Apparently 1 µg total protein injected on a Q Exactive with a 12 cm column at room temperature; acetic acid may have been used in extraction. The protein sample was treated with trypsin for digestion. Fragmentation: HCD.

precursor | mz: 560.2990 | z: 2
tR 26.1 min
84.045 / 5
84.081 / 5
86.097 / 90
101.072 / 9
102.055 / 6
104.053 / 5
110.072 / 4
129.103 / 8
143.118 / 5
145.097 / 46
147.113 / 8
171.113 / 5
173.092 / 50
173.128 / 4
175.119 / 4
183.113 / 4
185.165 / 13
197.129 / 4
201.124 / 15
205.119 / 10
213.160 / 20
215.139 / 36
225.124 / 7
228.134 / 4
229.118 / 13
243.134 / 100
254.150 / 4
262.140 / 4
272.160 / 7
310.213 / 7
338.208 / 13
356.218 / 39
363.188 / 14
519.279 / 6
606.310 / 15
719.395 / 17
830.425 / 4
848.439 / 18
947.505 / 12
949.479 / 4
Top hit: TAVELSGVTDK
Conf.: 99%
Other candidates: none in contention
PTMs: none | Calculated monoisotopic mass: 1118.5819 Da | Backbone bonds with an ion: 8 of 10 | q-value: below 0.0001 | Measured neutral mass: 1118.583 Da | Residues whose order the peaks leave open: T1-A2, G7-V8
Ions assigned:
84.05,immonium E-H2O
84.08,immonium K-NH3
86.10,immonium L/I
102.06,immonium E
129.10,y1-H2O+
143.12,AV-CO internal
145.10,a2+
147.11,y1+
171.11,AV internal
173.09,b2+
173.13,LS-CO internal
183.11,LS-H2O internal
201.12,LS internal
215.14,EL-CO internal
225.12,EL-H2O internal
229.12,VE internal
243.13,EL internal
254.15,b3-H2O+
262.14,y2+
272.16,b3+
363.19,y3+
519.28,y5+
606.31,y6+
719.40,y7+
830.43,y8-H2O+
848.44,y8+
947.51,y9+